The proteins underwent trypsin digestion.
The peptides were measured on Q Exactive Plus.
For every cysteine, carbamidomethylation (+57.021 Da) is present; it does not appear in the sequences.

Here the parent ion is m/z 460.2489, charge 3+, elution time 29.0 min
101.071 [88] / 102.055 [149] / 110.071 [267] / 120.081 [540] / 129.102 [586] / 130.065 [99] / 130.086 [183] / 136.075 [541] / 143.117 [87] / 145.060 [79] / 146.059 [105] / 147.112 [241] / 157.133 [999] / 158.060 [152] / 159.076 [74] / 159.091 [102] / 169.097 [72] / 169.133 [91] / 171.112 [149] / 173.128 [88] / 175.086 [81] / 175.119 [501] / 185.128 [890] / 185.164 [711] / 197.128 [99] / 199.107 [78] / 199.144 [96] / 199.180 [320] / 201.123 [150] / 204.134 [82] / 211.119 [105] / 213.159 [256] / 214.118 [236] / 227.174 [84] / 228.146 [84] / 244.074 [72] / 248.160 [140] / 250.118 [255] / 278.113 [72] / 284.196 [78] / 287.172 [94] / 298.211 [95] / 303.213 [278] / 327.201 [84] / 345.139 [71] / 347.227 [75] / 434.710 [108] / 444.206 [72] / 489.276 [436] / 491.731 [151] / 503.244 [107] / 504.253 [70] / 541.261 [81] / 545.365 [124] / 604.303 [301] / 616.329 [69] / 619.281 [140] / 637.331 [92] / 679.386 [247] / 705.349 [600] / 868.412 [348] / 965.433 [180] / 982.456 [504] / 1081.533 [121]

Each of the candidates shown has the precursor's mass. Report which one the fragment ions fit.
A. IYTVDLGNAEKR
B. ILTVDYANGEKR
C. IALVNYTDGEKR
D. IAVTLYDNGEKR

C

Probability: 99%
Labelled peaks: y1 at 175.119, y2 at 303.213, y4 at 489.276, y5 at 604.303, y6 at 705.349, y7 at 868.412, y7^2+ at 434.710, y8 at 982.456, y8^2+ at 491.731, y9 at 1081.533, y9^2+ at 541.261, b2 at 185.128, b3 at 298.211, y8-NH3 at 965.433, a2 at 157.133, internal LV-CO at 185.164, internal LV at 213.159, internal VN at 214.118, internal NY-CO at 250.118, internal NY at 278.113, internal ALV at 284.196, internal LVN at 327.201, imm. E at 102.055, imm. Y at 136.075